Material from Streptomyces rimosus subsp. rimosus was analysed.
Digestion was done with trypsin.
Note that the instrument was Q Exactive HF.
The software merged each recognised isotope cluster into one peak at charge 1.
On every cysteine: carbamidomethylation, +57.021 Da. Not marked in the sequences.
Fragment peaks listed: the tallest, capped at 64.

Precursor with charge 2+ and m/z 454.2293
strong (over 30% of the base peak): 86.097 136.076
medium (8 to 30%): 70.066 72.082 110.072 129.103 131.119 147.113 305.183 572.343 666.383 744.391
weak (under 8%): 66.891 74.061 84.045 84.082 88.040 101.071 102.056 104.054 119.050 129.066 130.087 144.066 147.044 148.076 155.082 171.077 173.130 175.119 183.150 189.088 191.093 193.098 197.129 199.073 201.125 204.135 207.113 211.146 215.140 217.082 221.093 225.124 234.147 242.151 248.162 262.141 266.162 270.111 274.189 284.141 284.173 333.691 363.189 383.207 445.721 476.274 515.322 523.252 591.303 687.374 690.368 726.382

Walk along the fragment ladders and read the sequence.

A precursor at m/z 454.2293 with charge 2+ means a neutral mass of 906.444 Da.

The y series goes from the C-terminus, and its starting value is water plus a proton (19.018):
y1 147.113: +128.095 = K
y2 204.135: +57.022 = G
y3 305.183: +101.048 = T
y5 515.322: +210.139 = a mass that would fit L/I + P
y6 572.343: +57.021 = G
y7 687.374: +115.031 = D
y8 744.391: +57.017 = G
Subtracting the last y ion from MH+: 163.06 = Y

What the steps support is YGDG{210.139}TGK; they leave the rest open.

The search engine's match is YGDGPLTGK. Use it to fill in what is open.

210.139 = PL (calculated 210.137)
The peptide's calculated mass is 906.445 Da.

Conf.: 99%
Fragment assignments: y(1) 147.113, y(2) 204.135, y(3) 305.183, y(5) 515.322, y(6) 572.343, y(7) 687.374, y(8) 744.391, b(2) 221.093, y(1)-H2O 129.103, y(1)-NH3 130.087, y(4)-NH3 2+ 201.125, y(8)-H2O 726.382, a(2) 193.098, precursor-NH3 2+ 445.721, int. GP 155.082, int. PL-CO 183.150, int. LT-H2O 197.129, int. PL 211.146, int. LT 215.140, int. DGP 270.111, immonium P 70.066, immonium T 74.061, immonium K-NH3 84.082, immonium L/I 86.097, immonium D 88.040, immonium Y 136.076